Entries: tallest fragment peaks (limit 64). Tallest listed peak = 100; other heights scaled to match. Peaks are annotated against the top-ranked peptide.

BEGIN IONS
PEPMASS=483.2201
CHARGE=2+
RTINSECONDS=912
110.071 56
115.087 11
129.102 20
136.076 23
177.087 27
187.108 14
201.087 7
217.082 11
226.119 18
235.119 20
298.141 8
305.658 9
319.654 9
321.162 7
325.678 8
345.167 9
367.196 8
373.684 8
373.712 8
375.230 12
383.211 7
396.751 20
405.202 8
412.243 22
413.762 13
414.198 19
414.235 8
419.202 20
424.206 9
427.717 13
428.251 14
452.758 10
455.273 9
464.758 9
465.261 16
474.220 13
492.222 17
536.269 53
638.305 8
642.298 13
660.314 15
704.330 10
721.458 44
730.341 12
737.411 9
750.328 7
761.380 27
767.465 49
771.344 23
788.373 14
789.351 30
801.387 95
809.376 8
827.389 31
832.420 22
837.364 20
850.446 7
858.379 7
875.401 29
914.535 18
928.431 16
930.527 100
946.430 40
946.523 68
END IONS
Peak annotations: [(110.071, "imm. H"), (789.351, "b7"), (177.087, "y2"), (771.344, "b7-18"), (235.119, "b2"), (492.222, "b4"), (660.314, "b6"), (642.298, "b6-18"), (474.220, "y5"), (345.167, "b3-18"), (858.379, "b8-18")]
Matches:
#1 HPQEPAESA (confidence 98%)
Precursor error: +0.6 ppm | Intensity explained: 18% | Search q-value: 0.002 | From protein: A-kinase anchor protein 12 (AKAP12, Q02952) | Protein positions: 357-365 | Precursor neutral mass: 964.426 Da
Probably mixed in: YPQRGGESA, charge 2, m/z 482.73; its peaks: y7 704.330, b7 788.373, y8 801.387, b8 875.401

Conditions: The sample comes from Homo sapiens. The sample: material: primary tumor tissue (colon); clinical group: colorectal adenocarcinoma; extract: HLA class I peptides (W6/32 immunoprecipitation). Digestion: none; peptides measured without protease treatment. The instrument was Orbitrap Ascend.